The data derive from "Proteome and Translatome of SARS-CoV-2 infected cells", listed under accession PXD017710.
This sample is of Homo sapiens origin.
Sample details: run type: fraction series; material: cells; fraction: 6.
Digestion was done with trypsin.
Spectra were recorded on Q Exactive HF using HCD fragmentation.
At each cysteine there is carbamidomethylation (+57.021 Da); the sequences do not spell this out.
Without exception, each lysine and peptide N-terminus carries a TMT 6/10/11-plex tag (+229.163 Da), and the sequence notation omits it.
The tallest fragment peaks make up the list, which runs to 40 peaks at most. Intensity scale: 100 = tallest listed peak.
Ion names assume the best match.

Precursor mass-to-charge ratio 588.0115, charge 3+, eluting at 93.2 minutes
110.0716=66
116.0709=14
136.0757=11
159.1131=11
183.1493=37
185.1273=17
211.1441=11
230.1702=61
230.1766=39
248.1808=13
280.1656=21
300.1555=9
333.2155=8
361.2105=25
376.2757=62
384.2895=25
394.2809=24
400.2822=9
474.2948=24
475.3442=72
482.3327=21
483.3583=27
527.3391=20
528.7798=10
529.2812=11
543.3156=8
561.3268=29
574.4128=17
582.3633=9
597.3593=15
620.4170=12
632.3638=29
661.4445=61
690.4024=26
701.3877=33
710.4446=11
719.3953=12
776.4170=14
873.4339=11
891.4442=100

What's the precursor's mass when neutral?
Using (m/z − 1.00728) × 3, the mass is 1761.013 Da.

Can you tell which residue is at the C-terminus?
Lysine, i.e. K.

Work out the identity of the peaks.
376.2757  y1
475.3442  y2
574.4128  y3
661.4445  y4
361.2105  b1
474.2948  b2
561.3268  b3
632.3638  b4
719.3953  b5
776.4170  b6
891.4442  b7
543.3156  b3-H2O
701.3877  b5-H2O
873.4339  b7-H2O
333.2155  a1
183.1493  int. PI-CO
211.1441  int. PI
230.1702  tag ion

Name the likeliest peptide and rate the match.
MLSASGDPISVVK
Est. probability: 0.99

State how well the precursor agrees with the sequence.
That is an error of +0.8 ppm, since the calculated m/z is 588.0110.

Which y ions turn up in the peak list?
y1, y2, y3 and y4.

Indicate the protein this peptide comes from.
Microsomal triglyceride transfer protein large subunit (MTTP, P55157), residues 717 to 729.